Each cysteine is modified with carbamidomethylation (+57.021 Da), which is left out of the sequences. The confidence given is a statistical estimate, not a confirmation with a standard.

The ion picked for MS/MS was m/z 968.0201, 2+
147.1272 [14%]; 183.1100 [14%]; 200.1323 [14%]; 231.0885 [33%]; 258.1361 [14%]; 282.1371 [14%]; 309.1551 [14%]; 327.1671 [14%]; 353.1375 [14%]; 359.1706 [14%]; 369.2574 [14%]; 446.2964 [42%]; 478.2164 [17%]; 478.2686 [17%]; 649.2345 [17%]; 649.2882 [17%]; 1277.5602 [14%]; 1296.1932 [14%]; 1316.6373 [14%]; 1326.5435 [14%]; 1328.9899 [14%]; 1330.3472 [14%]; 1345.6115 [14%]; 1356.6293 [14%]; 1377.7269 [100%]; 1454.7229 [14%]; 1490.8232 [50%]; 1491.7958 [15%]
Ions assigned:
446.30,y4
1377.73,y12
1490.82,y13 +I
First choice: TELTIDQFDELIASVIK (0.60)
Measured neutral mass: 1934.026 Da

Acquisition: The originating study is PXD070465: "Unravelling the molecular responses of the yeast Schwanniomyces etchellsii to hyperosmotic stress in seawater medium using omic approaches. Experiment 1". Cleavage enzyme: trypsin. MS used: TripleTOF 6600+.